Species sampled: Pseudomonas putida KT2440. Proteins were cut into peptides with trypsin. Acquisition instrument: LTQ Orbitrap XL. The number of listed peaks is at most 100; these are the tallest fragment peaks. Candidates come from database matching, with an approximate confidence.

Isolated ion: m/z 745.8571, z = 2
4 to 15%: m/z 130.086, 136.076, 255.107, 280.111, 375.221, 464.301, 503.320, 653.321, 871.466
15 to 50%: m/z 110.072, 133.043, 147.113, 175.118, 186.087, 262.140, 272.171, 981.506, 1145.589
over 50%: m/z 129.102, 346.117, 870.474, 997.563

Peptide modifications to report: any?
Modified: yes (carbamidomethylation on C3).

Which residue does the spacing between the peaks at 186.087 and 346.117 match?
Peak-to-peak difference 160.030; matches cysteine (C) with carbamidomethylation, residue mass 160.031.

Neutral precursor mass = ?
The neutral mass is 1489.700 Da, from (m/z − 1.00728) × 2.

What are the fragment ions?
129.102 (y1-18); 130.086 (y1-17); 133.043 (Imm-C(cam)); 136.076 (Imm-Y); 147.113 (y1); 186.087 (b2); 262.140 (y2); 346.117 (b3); 375.221 (y3); 503.320 (y4); 653.321 (y10^2+); 870.474 (y7); 981.506 (y8-17); 1145.589 (y9)

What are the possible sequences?
ANC[Carbamidomethyl]FQGFYKLDK
Est. probability: 99%

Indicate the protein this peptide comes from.
ADP-ribose pyrophosphatase (nudF, Q88DA8), residues 22 to 33.

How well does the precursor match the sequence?
Using the theoretical m/z of 745.8585, one obtains an error of -1.8 ppm.